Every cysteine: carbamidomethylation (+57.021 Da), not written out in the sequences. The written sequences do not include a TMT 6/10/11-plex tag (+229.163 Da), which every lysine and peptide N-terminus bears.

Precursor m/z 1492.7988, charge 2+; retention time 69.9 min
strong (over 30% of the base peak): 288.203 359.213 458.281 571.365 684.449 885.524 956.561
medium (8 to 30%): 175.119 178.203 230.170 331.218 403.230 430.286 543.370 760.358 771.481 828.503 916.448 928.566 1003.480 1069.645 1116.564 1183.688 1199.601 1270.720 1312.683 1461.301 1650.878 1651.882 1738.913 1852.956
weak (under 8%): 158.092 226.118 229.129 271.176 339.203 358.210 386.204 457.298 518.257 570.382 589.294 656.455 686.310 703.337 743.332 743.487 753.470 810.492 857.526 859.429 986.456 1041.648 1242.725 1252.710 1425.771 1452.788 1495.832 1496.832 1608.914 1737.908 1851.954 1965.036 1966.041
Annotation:
y1-NH3: 158.09
y1: 175.12
PQ internal: 226.12
intact tag: 230.17
y2-NH3: 271.18
y2: 288.20
a1: 331.22
PQL internal: 339.20
b1: 359.21
y3-NH3: 386.20
y3: 403.23
a2: 430.29
b2: 458.28
y4: 518.26
a3: 543.37
b3: 571.37
y5: 589.29
a4: 656.46
b4: 684.45
y6-NH3: 686.31
y6: 703.34
y7-NH3: 743.33
a5: 743.49
b5-H2O: 753.47
y7: 760.36
b5: 771.48
b6-H2O: 810.49
b6: 828.50
a7: 857.53
y8: 859.43
b7: 885.52
y9: 916.45
a8: 928.57
b8: 956.56
y10-NH3: 986.46
y10: 1003.48
a9: 1041.65
b9: 1069.65
y11: 1116.56
b10: 1183.69
y12-CH4SO: 1199.60
a11: 1242.73
b11-H2O: 1252.71
b11: 1270.72
y13-CH4SO: 1312.68
y14-CH4SO: 1425.77
b13: 1495.83
b13 iso1: 1496.83
b14: 1608.91
y16-CH4SO: 1650.88
y16-CH4SO iso1: 1651.88
y17-CH4SO: 1737.91
y17-CH4SO iso1: 1738.91
y18-CH4SO: 1851.95
y18-CH4SO iso1: 1852.96
y19-CH4SO: 1965.04
y19-CH4SO iso1: 1966.04
Peptide call: EVILSGGAINSPQLLM(ox)LSGVGNADDLR
ID confidence: 0.99
Not ruled out: nothing close
Elemental formula: C125[13C]4H219N34[15N]O43S | Error: -0.7 ppm | Matched intensity: 95% | Bonds covered: 24 of 26 | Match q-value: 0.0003 | Protein match: Choline dehydrogenase, mitochondrial (Chdh, Q8BJ64) | Protein positions: 293-319 | Species: Mus musculus

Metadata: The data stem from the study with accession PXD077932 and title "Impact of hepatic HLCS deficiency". The sample was taken from Mus musculus. The sample: run type: fraction series; material: liver; genotype: Hlcs floxed; time: 24 h fasted; tmt mix: eGFP-injected control and iCre-injected Hlcs liver knockout; fraction: 8. Protein digestion was performed with trypsin. Acquisition: HCD on Orbitrap Fusion Lumos.